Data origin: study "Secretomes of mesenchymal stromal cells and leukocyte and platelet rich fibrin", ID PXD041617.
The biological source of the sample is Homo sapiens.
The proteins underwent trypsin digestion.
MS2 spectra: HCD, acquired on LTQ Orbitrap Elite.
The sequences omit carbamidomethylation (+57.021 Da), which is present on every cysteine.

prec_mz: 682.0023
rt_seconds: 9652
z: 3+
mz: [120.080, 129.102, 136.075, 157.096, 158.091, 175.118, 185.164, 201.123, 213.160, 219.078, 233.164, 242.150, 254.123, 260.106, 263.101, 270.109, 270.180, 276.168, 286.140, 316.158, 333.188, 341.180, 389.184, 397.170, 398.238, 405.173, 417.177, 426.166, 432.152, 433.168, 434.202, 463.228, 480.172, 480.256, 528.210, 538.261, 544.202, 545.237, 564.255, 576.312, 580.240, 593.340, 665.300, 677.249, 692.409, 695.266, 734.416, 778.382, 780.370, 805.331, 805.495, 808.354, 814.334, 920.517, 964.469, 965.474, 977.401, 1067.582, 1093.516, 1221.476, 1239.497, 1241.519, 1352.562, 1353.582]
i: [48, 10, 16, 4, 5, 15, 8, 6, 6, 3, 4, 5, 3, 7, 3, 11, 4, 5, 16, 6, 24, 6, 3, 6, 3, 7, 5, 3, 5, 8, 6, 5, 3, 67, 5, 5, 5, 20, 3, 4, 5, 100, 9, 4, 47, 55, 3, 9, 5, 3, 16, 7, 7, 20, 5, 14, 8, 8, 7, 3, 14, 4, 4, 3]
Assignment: LGDMQPGDYFDLVLFGTR
ID confidence: very high
Calculated mass: 2042.9772 Da | Precursor error: +3.9 ppm | Backbone bonds with an ion: 13 of 17 | Taxon: Homo sapiens | Observed mass: 2042.985 Da | Peptide ends: one end was not made by the enzyme
Peak annotations:
120.080  immonium F
136.075  immonium Y
158.091  y(1)-NH3
175.118  y(1)
185.164  int LV-CO
213.160  int LV
260.106  int MQ
263.101  int FD
270.109  int PGD
276.168  y(2)
286.140  b(3)
316.158  y(3)-NH3
333.188  y(3)
389.184  a(4)
417.177  b(4)
426.166  int DYF
432.152  int GDMQ
433.168  int PGDY
463.228  y(4)-NH3
480.256  y(4)
528.210  b(5)-NH3
545.237  b(5)
576.312  y(5)-NH3
580.240  int PGDYF
593.340  y(5)
692.409  y(6)
695.266  int PGDYFD
805.495  y(7)
814.334  b(8)
920.517  y(8)
977.401  b(9)
1067.582  y(9)
1221.476  b(11)-H2O
1239.497  b(11)